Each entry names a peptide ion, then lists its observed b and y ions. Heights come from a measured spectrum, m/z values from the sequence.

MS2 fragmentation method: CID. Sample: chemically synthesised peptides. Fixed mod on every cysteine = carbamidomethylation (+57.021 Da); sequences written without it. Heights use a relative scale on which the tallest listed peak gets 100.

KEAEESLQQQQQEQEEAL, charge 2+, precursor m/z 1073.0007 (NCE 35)
- 1007.45 : 100.0 b17++
- 915.44 : 72.7 b8
- 971.93 : 69.4 b16++
- 1043.50 : 54.8 b9
- 787.38 : 52.2 b7
- 1171.56 : 42.3 b10
- 1299.62 : 33.9 b11
- 1427.68 : 30.0 b12
- 1230.56 : 29.0 y10
- 1556.72 : 27.6 b13
- 974.44 : 27.5 y8
- 1358.62 : 26.6 y11
- 1102.50 : 21.3 y9
- 907.41 : 20.8 b15++
- 587.27 : 18.3 b5
- 1558.73 : 15.8 y13
- 1684.78 : 15.4 b14
- 846.38 : 12.5 y7
- 842.89 : 12.3 b14++
- 458.22 : 8.9 b4
- 1471.70 : 7.7 y12
- 589.28 : 7.5 y5
- 1687.78 : 7.3 y14
- 718.33 : 7.0 y6
- 674.30 : 6.7 b6
- 1813.82 : 5.6 b15
- 778.86 : 3.8 b13++
- 714.34 : 3.7 b12++
- 1887.86 : 3.2 y16
- 461.22 : 2.8 y4
- 1816.82 : 2.1 y15
- 586.28 : 1.8 b10++
- 650.31 : 1.5 b11++
- 329.18 : 0.8 b3
- 522.25 : 0.8 b9++
- 1942.86 : 0.6 b16
- 332.18 : 0.5 y3

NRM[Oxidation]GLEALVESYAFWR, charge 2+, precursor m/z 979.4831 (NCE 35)
- 844.41 : 100.0 y14++
- 829.40 : 46.0 y6
- 1241.63 : 38.3 y10
- 958.44 : 31.5 y7
- 1057.51 : 20.9 y8
- 1129.57 : 18.0 b10
- 717.33 : 16.5 b6
- 1170.59 : 12.6 y9
- 922.46 : 11.5 y15++
- 892.43 : 11.0 b15++
- 901.46 : 10.1 b8
- 1540.78 : 8.1 y13
- 788.37 : 8.1 b7
- 742.37 : 6.7 y5
- 742.38 : 6.7 y12++
- 1597.77 : 6.6 b14
- 1783.85 : 6.5 b15
- 1370.67 : 6.0 y11
- 799.39 : 5.6 b14++
- 1216.60 : 5.6 b11
- 579.30 : 5.5 y4
- 1687.81 : 5.4 y14
- 725.85 : 5.4 b13++
- 1000.52 : 4.9 b9
- 1450.70 : 4.8 b13
- 508.27 : 4.5 y3
- 621.32 : 4.0 y10++
- 770.89 : 3.5 y13++
- 1379.66 : 3.5 b12
- 690.33 : 3.4 b12++
- 1483.76 : 3.3 y12
- 588.29 : 2.9 b5
- 565.29 : 2.2 b10++
- 475.21 : 2.0 b4
- 361.20 : 2.0 y2
- 418.19 : 1.7 b3
- 451.23 : 1.4 b8++
- 529.26 : 1.1 y8++

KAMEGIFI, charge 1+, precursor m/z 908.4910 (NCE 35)
- 630.33 : 100.0 b6
- 777.40 : 93.4 b7
- 460.22 : 14.1 b4
- 578.32 : 7.7 y5
- 709.36 : 6.4 y6
- 517.24 : 5.7 b5
- 780.40 : 3.9 y7
- 331.18 : 3.3 b3
- 279.17 : 1.9 y2
- 392.25 : 0.6 y3
- 449.28 : 0.6 y4

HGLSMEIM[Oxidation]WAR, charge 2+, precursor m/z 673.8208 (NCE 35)
- 655.29 : 100.0 b6
- 395.20 : 56.7 b4
- 1039.47 : 43.5 y8
- 1209.58 : 31.3 y10
- 1152.55 : 29.6 y9
- 952.44 : 19.8 y7
- 821.40 : 16.5 y6
- 579.27 : 13.7 y4
- 692.35 : 13.3 y5
- 195.09 : 11.9 b2
- 768.37 : 11.9 b7
- 526.24 : 10.7 b5
- 432.24 : 9.9 y3
- 308.17 : 8.9 b3
- 1172.52 : 8.8 b10
- 915.41 : 8.1 b8
- 551.25 : 4.6 b9++
- 1101.49 : 4.6 b9
- 458.21 : 4.2 b8++
- 411.20 : 3.3 y6++
- 246.16 : 3.2 y2
- 605.29 : 2.9 y10++
- 520.24 : 2.0 y8++
- 328.15 : 0.6 b6++